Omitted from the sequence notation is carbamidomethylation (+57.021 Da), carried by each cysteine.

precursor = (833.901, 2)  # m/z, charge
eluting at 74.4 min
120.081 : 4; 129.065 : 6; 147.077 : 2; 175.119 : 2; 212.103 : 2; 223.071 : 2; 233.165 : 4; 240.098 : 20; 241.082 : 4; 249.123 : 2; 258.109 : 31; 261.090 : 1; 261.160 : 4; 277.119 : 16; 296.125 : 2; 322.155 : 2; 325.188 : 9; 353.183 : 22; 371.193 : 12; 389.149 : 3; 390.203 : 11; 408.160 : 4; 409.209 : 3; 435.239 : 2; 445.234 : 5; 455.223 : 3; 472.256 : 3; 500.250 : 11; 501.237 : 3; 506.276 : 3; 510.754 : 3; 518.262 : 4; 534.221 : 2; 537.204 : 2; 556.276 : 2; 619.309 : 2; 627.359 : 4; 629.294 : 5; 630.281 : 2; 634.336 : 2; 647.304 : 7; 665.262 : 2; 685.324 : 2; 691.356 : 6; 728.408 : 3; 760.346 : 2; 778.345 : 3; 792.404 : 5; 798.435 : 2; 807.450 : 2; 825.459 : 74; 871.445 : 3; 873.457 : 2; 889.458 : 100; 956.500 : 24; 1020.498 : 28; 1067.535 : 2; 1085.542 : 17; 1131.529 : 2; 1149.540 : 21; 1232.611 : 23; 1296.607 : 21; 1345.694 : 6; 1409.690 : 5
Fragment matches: 175.119 is y1 +R | 322.155 is y2 +M[+15.9949] | 435.239 is y3 +I | 506.276 is y4 +A | 634.336 is y6 +GA | 691.356 is y7 +G | 792.404 is y8 +T | 889.458 is y9 +P | 445.234 is y9 2+ | 1020.498 is y10 +M | 510.754 is y10 2+ | 1149.540 is y11 +E | 1296.607 is y12 +F | 1409.690 is y13 +I | 258.109 is b2 +EQ | 371.193 is b3 +I | 518.262 is b4 +F | 647.304 is b5 +E | 778.345 is b6 +M | 627.359 is y7-CH4SO | 728.408 is y8-CH4SO | 825.459 is y9-CH4SO | 871.445 is y9-H2O | 956.500 is y10-CH4SO | 1085.542 is y11-CH4SO | 1131.529 is y11-H2O | 1232.611 is y12-CH4SO | 1345.694 is y13-CH4SO | 240.098 is b2-H2O | 241.082 is b2-NH3 | 353.183 is b3-H2O | 500.250 is b4-H2O | 501.237 is b4-NH3 | 629.294 is b5-H2O | 630.281 is b5-NH3 | 619.309 is a5 | 129.065 is int. GA | 233.165 is int. IF-CO | 249.123 is int. FE-CO | 261.090 is int. EM | 261.160 is int. IF | 277.119 is int. FE | 390.203 is int. IFE | 408.160 is int. FEM | 455.223 is int. PTGGAA | 120.081 is immonium F
Interpretation: EQIFEMPTGGAAIM[+15.9949]R
ID confidence: high
Monoisotopic mass: 1665.7855 Da
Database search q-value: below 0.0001
Measured neutral mass: 1665.787 Da

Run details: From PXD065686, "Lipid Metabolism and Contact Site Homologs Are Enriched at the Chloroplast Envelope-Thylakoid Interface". The sample material stems from Lathyrus oleraceus. Sample details: material: chloroplast membrane fraction; extract: sucrose gradient membrane fraction, in-gel tryptic digest. Proteins were cut into peptides with trypsin. Mass spectrometer: Orbitrap Eclipse.